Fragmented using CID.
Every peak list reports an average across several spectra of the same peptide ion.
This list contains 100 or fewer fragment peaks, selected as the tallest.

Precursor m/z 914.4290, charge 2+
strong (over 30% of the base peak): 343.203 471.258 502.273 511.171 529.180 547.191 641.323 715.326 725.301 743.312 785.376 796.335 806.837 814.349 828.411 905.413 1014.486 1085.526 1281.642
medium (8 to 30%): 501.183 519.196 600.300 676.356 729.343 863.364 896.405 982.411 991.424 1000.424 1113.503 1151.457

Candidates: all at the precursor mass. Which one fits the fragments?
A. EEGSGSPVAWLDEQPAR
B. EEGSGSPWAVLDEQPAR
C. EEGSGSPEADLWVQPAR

Choice A (EEGSGSPVAWLDEQPAR). Matched b and y ions by option: 15 for A, 11 for B and 6 for C.

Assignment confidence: 99%
What each peak is: 828.411 is y7; 1014.486 is y8; 715.326 is y6; 547.191 is b6; 1085.526 is y9; 1281.642 is y11; 529.180 is b6-H2O; 743.312 is b8; 814.349 is b9; 641.323 is y11 2+; 343.203 is y3; 905.413 is p-H2O 2+; 725.301 is b8-H2O; 785.376 is y15 2+; 796.335 is b9-H2O; 471.258 is y4; 1000.424 is b10; 600.300 is y5; 982.411 is b10-H2O; 1113.503 is b11; 519.196 is a6